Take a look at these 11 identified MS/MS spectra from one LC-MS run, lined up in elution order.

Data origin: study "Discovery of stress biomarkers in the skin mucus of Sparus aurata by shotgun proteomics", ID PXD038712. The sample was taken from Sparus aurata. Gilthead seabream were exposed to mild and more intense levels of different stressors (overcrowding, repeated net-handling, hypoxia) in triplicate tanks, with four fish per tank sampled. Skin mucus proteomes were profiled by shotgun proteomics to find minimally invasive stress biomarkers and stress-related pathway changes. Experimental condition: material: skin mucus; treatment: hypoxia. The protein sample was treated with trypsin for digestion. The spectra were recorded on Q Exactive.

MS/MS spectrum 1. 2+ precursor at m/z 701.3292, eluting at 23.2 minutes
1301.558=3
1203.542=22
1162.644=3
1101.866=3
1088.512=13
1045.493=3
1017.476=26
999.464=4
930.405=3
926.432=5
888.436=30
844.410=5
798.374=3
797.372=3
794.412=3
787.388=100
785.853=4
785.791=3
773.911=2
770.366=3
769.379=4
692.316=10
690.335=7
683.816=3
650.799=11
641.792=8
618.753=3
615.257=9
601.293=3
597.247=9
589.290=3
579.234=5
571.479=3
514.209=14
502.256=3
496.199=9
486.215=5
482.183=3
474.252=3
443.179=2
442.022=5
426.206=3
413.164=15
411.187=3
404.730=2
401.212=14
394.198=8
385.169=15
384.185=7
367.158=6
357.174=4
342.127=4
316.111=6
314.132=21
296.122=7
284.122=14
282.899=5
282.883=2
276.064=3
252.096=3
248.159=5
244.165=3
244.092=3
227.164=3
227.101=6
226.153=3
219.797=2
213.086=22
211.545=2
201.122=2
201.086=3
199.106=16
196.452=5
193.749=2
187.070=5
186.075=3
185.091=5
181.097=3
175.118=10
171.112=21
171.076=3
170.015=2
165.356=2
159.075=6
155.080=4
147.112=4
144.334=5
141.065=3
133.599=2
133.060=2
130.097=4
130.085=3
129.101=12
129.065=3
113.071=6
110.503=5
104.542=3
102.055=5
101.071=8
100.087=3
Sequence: TPDAETPTSTPER
Certainty: confident, 99%
Close rivals: none in contention
Fragment annotation:
y7: 787.388
y8: 888.436
y9: 1017.476
internal PD: 213.086
y11: 1203.542
b3: 314.132
a2: 171.112
b2: 199.106
b4: 385.169
internal PDAE: 413.164
internal PDA: 284.122
y3: 401.212
b5: 514.209
y10: 1088.512
y12^2: 650.799
precursor-18^2: 692.316
y1: 175.118
b6: 615.257
b6-18: 597.247
b5-18: 496.199
y12-18^2: 641.792
y7^2: 394.198
y3-17: 384.185
y6: 690.335
b3-18: 296.122
b4-18: 367.158
internal DA-28: 159.075
internal DAE: 316.111
internal PE: 227.101
a5: 486.215
internal PD-28: 185.091
imm(E): 102.055
internal DA: 187.070
a4: 357.174
y9-18: 999.464
y7-18: 769.379
internal AE: 201.086
y5: 589.290
b2-18: 181.097
y7-17: 770.366
y4: 502.256

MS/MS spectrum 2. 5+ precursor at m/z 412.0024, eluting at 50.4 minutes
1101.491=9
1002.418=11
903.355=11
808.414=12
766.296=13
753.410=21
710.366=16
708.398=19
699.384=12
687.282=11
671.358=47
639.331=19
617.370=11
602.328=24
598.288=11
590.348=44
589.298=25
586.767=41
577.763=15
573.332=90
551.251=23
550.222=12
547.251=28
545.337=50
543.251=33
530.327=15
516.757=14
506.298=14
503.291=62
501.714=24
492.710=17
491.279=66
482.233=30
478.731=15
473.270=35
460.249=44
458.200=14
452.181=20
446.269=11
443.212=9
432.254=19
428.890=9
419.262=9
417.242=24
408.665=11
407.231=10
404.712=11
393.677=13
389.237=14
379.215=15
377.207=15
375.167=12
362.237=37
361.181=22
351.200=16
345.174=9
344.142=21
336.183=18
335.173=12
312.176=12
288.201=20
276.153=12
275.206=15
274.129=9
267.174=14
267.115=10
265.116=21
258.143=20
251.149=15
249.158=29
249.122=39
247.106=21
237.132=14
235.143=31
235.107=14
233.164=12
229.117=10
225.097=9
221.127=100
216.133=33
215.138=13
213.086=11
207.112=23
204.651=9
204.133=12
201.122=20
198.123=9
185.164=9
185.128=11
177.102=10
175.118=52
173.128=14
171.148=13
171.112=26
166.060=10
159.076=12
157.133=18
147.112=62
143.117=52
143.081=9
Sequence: AVVHYRDDESMYVESKK
Certainty: confident, 99%
Close rivals: none in contention
Fragment annotation:
y4: 491.279
y1: 147.112
a2: 143.117
y5: 590.348
b10^2: 586.767
y3: 362.237
y4-18: 473.270
b9^2: 543.251
b2: 171.112
y6: 753.410
b8^2: 478.731
b10-18^2: 577.763
y2: 275.206
y6^2: 377.207
internal YRDD: 550.222
internal ESK: 345.174

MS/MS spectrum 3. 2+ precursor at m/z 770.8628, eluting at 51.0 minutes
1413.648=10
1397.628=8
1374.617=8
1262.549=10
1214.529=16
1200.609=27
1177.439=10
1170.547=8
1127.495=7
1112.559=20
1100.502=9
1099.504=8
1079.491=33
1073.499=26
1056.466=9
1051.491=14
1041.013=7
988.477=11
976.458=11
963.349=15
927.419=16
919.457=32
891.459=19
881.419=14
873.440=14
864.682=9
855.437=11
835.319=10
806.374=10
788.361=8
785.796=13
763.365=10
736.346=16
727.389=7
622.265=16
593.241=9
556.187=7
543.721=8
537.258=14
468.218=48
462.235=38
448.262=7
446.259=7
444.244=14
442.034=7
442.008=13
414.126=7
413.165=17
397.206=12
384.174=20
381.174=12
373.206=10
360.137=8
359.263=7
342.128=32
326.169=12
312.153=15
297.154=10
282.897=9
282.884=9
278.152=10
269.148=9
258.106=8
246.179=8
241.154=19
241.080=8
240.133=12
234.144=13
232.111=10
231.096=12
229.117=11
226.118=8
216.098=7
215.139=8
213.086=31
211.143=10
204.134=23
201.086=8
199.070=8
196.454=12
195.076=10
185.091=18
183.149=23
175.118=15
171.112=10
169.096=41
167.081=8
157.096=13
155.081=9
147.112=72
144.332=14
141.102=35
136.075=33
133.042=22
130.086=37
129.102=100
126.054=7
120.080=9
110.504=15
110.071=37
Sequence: (pyro)-QRAEPPGSIC(cam)PSMK
Certainty: confident, 99%
Close rivals: none in contention
Fragment annotation:
y1-18: 129.102
y1: 147.112
b4: 468.218
y4: 462.235
y1-17: 130.086
b10: 1079.491
b9: 919.457
y10: 1073.499
imm(C(cam)): 133.042
a9: 891.459
y5: 622.265
a10: 1051.491
y10^2: 537.258
internal EPPG: 381.174
y9: 976.458
y2: 278.152
b8: 806.374
b8-18: 788.361

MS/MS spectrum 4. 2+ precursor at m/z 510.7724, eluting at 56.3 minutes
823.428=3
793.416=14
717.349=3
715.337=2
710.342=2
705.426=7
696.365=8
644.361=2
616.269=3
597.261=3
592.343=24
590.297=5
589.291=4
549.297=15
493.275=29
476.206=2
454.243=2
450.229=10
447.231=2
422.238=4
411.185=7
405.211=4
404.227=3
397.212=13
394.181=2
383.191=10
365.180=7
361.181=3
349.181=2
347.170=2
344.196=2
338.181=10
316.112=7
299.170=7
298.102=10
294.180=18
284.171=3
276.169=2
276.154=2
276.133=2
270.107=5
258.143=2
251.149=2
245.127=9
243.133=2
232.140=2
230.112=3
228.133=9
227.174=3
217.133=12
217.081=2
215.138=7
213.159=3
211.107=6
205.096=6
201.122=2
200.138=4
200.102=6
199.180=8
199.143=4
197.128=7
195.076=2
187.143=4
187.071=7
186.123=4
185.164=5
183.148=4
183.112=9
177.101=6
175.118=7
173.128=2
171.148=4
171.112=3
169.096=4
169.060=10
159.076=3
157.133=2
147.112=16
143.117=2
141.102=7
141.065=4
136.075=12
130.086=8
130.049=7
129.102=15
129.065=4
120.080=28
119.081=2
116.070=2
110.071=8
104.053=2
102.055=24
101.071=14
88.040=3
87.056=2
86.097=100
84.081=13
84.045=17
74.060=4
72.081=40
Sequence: EGEIVAQFK
Certainty: confident, 99%
Close rivals: none in contention
Fragment annotation:
imm(L/I): 86.097
imm(V): 72.081
y4: 493.275
imm(F): 120.080
y5: 592.343
a1: 102.055
y2: 294.180
imm(E-18): 84.045
y1: 147.112
y1-18: 129.102
imm(Q): 101.071
imm(K-17): 84.081
b3-18: 298.102
b2-18: 169.060
y1-17: 130.086
internal EI-28: 215.138
y6: 705.426
b2: 187.071
b3: 316.112
internal VAQ: 299.170
b4-18: 411.185
internal AQ: 200.102
internal IV-28: 185.164
y3-17: 405.211
y3: 422.238
y3-18: 404.227
internal IV: 213.159
a2: 159.076
internal VA: 171.112
internal EI: 243.133
y2-18: 276.169
internal AQF: 347.170
internal VA-28: 143.117
internal QF: 276.133

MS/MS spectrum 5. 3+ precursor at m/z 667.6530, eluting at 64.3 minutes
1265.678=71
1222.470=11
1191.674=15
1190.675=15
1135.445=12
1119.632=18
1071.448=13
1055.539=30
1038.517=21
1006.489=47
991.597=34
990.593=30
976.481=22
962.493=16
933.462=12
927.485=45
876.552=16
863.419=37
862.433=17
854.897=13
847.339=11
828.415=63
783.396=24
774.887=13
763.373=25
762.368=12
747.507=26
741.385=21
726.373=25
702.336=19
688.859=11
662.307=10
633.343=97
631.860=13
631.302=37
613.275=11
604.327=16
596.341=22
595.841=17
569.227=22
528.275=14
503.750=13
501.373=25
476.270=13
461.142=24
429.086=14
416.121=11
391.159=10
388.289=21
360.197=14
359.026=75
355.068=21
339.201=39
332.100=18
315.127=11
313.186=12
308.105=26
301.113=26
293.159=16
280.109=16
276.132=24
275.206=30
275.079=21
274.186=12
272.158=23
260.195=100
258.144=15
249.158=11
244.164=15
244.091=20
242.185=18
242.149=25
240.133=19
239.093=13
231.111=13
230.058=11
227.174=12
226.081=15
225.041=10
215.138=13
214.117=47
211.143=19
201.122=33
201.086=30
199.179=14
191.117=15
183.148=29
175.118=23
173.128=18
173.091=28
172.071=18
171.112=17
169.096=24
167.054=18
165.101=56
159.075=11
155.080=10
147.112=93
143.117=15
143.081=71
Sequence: GAFC(cam)NGEPLQVSHQTDIK
Certainty: confident, 99%
Close rivals: none in contention
Fragment annotation:
y2: 260.195
y11^2: 633.343
y1: 147.112
y11: 1265.678
y7: 828.415
y8: 927.485
internal PLQ: 339.201
y9: 1055.539
internal NGE: 301.113
y13^2: 726.373
y14^2: 783.396
internal C(cam)NGE: 461.142
b3: 276.132
y9-17: 1038.517
y6: 741.385
y2-18: 242.185
internal C(cam)NG: 332.100
y5: 604.327
y9^2: 528.275
y14-17^2: 774.887
y4: 476.270
y15-17^2: 854.897
y12-18^2: 688.859
Probably co-isolated: AAAENEFVLLKK, 2+, precursor 666.88. Ions: b2 143.081, b3 214.117, y2 275.206, y3 388.289, y4 501.373, y6 747.507, y7 876.552, y8 990.593, y9 1119.632, y10 1190.675

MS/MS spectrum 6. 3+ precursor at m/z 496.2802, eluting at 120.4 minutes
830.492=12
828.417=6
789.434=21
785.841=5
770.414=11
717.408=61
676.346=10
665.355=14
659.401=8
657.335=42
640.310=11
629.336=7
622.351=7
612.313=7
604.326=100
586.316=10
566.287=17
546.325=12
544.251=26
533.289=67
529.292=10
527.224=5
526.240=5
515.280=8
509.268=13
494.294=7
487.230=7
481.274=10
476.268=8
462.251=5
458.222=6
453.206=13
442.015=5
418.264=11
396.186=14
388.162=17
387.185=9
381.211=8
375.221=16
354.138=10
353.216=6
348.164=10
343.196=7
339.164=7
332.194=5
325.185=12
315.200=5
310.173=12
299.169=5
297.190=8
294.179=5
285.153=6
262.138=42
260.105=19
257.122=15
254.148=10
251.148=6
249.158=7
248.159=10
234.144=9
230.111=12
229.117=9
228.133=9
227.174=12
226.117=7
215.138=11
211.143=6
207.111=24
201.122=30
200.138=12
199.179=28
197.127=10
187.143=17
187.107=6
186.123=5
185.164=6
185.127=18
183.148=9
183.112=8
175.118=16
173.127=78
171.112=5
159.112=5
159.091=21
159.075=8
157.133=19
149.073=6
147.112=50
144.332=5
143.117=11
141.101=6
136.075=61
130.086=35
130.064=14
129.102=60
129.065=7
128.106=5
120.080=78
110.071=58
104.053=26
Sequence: MQQVGILLAGTLDK
Certainty: confident, 99%
Close rivals: none in contention
Fragment annotation:
y6: 604.326
y5: 533.289
y7: 717.408
y1-18: 129.102
y1: 147.112
y2: 262.138
b6: 657.335
y1-17: 130.086
b5: 544.251
imm(M): 104.053
b2: 260.105
b3: 388.162
y3: 375.221
y8: 830.492
internal AGT: 230.111
b6-17: 640.310
b7: 770.414
y6-18: 586.316
internal GTLD: 387.185
y5-18: 515.280
y4: 476.268
b4: 487.230
a6: 629.336
internal LAGT: 343.196
internal QVG: 285.153
b5-17: 527.224
b5-18: 526.240

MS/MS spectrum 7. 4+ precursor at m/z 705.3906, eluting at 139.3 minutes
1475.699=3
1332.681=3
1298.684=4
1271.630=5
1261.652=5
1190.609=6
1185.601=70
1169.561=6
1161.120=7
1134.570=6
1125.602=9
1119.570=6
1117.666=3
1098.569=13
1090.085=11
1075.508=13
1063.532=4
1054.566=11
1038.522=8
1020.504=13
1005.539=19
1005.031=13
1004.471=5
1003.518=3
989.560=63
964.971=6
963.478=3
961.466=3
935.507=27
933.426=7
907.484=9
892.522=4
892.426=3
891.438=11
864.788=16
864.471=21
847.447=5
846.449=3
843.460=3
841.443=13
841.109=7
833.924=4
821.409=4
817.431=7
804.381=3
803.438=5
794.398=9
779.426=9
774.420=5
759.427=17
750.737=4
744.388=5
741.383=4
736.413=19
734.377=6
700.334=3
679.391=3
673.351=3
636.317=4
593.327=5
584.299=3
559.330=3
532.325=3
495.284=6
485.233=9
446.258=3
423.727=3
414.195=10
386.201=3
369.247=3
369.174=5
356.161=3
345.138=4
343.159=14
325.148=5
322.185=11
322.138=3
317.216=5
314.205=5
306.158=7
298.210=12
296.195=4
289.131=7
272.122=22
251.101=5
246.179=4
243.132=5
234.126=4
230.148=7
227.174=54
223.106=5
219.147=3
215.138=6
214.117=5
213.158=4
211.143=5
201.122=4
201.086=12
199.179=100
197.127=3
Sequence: LLAAEAAAVGYRDPTTTKPLSVFEAVK
Certainty: confident, 99%
Close rivals: none in contention
Fragment annotation:
a2: 199.179
y9: 989.560
b2: 227.174
internal AAE: 272.122
y18^2 M+1: 1005.539
y14^2: 759.427
y25^3: 864.788
internal AAEA: 343.159
y24^3 M+1: 841.443
y18^2: 1005.031
b3: 298.210
internal AE: 201.086
y19^2: 1054.566
y20^2: 1090.085
y21^2: 1125.602
y7: 779.426
internal TK: 230.148
y22^2: 1161.120
y23^3: 817.431
y24^3: 841.109
y9^2: 495.284
y22^3: 774.420
internal PL: 211.143
internal AAA: 214.117
y3: 317.216
y5: 593.327
y2: 246.179
internal LS: 201.122
b15-18^2: 741.383
y21^3: 750.737
internal PLSVFE: 673.351
y10^2: 559.330
y4: 446.258
b4: 369.247

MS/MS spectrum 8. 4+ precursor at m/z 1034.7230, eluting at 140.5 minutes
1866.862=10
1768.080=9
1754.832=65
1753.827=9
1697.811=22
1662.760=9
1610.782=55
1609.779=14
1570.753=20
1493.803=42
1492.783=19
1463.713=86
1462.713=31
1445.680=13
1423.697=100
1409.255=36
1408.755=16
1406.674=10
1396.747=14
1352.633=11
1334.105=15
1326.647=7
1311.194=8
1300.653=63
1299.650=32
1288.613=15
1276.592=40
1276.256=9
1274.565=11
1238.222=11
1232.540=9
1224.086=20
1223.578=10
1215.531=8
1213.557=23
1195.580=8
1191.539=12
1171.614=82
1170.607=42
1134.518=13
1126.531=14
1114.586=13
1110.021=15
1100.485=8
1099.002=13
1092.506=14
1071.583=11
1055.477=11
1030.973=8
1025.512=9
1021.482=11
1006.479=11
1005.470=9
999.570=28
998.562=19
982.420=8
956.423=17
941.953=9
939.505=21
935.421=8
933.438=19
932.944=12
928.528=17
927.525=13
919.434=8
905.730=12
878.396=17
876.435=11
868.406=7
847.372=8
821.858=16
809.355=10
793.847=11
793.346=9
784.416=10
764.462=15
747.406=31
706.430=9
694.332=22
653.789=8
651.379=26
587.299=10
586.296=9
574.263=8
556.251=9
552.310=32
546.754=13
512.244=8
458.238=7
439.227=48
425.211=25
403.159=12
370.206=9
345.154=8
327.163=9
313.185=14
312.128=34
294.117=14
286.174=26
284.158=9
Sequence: SSHISLNTHDSGSFNGLNASTGDEHFPISGIFDTTTESR
Certainty: probable, 90%
Close rivals: none in contention
Fragment annotation:
y13: 1423.697
y24^2: 1276.592
b3: 312.128
b4: 425.211
y11: 1213.557
y6: 694.332
y14: 1570.753
y8: 956.423
b10: 1092.506
y10: 1126.531
b3-18: 294.117
b10^2: 546.754
y20^2: 1099.002
y21^2: 1134.518
y22^2: 1191.539
y19^2: 1055.477
y13-17: 1406.674
y7: 809.355
b5: 512.244
b13-17^2: 653.789
y12: 1326.647

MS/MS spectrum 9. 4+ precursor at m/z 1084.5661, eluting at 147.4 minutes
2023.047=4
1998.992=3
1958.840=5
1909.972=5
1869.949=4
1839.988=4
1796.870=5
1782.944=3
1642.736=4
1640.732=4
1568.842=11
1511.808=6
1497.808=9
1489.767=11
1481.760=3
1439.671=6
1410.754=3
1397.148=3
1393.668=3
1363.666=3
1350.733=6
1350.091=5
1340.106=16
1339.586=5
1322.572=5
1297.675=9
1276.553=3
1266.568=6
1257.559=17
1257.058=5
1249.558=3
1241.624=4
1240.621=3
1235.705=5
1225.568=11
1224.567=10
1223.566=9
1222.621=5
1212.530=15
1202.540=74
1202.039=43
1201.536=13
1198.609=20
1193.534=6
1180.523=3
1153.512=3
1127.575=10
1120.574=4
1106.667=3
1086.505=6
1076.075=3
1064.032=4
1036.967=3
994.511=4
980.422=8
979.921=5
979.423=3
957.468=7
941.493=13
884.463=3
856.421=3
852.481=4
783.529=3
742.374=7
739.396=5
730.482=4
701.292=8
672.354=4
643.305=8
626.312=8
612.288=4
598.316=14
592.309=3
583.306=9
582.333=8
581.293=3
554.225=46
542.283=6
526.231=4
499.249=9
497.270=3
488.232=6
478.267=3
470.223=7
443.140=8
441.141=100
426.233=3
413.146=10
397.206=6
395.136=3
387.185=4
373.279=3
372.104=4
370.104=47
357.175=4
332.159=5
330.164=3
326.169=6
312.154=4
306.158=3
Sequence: AAVEQVPVEAYTVPLSQAEILQEGSDVTLVAWGTQIHVMR
Certainty: probable, 90%
Close rivals: none in contention
Fragment annotation:
y10: 1198.609
b6: 598.316
y8: 941.493
y27^2: 1489.767
y9: 1127.575
y11: 1297.675
b5: 499.249
y4: 542.283
y13: 1511.808
y35-18^2: 1909.972
b10: 994.511
y17: 1869.949
y19^2: 1064.032
y22^2: 1241.624
y20^2: 1120.574
y2: 306.158
y18: 1998.992
b6-17: 581.293
y7: 884.463
b12-18: 1240.621
y12: 1410.754
Probably co-isolated: C(cam)PEALFQPSFLGMESC(cam)GIHETTYNSIMK, 3+, precursor 1083.15. Ions: y4 478.267, y5 592.309, y7 856.421, y8 957.468, y9 1086.505, y10 1223.566, y12 1393.668, y14 1640.732

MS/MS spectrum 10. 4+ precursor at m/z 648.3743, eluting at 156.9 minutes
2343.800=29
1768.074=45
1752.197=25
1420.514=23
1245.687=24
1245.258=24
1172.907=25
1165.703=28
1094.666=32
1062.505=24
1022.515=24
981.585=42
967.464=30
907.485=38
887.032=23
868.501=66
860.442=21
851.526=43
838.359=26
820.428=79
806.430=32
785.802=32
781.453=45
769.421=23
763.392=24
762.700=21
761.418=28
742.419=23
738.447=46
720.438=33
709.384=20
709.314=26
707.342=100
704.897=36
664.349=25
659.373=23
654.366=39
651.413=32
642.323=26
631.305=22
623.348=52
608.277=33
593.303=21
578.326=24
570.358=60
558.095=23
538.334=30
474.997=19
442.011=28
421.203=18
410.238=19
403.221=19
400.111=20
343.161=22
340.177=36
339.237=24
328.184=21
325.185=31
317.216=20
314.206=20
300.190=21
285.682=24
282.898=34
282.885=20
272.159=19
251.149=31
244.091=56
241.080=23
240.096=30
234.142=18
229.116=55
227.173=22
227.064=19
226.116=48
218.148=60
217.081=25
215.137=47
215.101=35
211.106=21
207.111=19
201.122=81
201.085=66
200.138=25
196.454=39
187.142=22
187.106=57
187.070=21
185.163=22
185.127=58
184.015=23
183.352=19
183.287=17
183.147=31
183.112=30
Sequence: DQIHNVLVSLLLHLVDPNPQVVK
Certainty: probable, 90%
Close rivals: none in contention
Fragment annotation:
b6: 707.342
b7: 820.428
y5: 570.358
b2: 244.091
y11^2: 623.348
y7: 781.453
b5: 608.277
y11: 1245.687
y5^2: 285.682
b2-17: 227.064

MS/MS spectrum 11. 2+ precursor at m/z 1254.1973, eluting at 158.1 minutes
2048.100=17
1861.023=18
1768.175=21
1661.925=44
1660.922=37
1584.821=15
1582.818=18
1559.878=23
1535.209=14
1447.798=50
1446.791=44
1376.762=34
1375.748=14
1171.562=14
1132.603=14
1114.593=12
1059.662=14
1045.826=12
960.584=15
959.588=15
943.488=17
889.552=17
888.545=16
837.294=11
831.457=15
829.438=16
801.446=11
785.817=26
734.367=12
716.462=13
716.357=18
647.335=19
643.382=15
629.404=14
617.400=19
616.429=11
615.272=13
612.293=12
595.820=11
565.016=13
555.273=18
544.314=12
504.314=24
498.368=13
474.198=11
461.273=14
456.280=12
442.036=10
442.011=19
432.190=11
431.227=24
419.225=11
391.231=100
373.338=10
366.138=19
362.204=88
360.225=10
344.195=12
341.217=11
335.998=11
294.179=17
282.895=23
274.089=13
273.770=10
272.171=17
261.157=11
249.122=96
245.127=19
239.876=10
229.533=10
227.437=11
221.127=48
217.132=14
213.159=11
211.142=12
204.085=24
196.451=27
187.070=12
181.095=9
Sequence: TFLVGESITLADMAVATAVLLPFK
Certainty: confident, 99%
Close rivals: none in contention
Fragment annotation:
y3: 391.231
b2: 249.122
b3: 362.204
y14 M+1: 1447.798
a2: 221.127
y14: 1446.791
y16 M+1: 1661.925
y16: 1660.922
y4: 504.314
y15: 1559.878
y5: 617.400
internal PF: 245.127
b6: 647.335
b7-18: 716.357
y18: 1861.023
y8 M+1: 889.552
y2: 294.179
b8-18: 829.438
y8: 888.545
y9 M+1: 960.584
y9: 959.588
b4: 461.273
b11: 1132.603
y13: 1375.748
internal PF-28: 217.132
y6: 716.462
b11-18: 1114.593
internal GE: 187.070
internal LP: 211.142
b7: 734.367
b3-18: 344.195
internal LV: 213.159
internal FL: 261.157
internal FLV: 360.225